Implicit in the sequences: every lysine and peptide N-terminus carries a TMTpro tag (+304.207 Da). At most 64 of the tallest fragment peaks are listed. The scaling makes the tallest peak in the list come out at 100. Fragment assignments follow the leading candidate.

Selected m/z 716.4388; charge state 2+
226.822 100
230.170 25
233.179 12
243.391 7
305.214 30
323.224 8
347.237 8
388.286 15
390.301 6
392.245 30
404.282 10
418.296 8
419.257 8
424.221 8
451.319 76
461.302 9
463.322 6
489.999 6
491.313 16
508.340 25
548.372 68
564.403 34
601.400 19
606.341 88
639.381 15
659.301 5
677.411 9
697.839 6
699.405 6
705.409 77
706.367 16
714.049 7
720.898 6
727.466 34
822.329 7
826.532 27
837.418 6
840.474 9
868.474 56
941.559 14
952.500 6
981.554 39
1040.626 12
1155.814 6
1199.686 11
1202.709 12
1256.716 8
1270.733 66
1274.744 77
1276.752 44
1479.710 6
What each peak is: 305.214 = intact tag, 392.245 = b1, 451.319 = y1, 463.322 = a2, 491.313 = b2, 564.403 = y2, 606.341 = b3, 677.411 = a4, 705.409 = b4, 727.466 = y3, 826.532 = y4, 840.474 = a5, 868.474 = b5, 941.559 = y5, 981.554 = b6, 1040.626 = y6
Call: SVDVYLK
Match confidence: almost certain
Molecular formula: C54[13C]14H112N10[15N]4O18; Mass error: +0.0 ppm; Bond coverage: 6 of 6; Source protein: Small ribosomal subunit protein uS11 (rpsK, Q6MJ34); Taxon: Bdellovibrio bacteriovorus; Observed mass: 1430.863 Da

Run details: The sample analysed here came from Bdellovibrio bacteriovorus HD100. The sample: strain: HD100 and K-12 MG1655; material: cell pellet; genotype: wild type; medium: Ca/HEPES buffer. The digesting enzyme was trypsin. Source instrument: Orbitrap Fusion Lumos.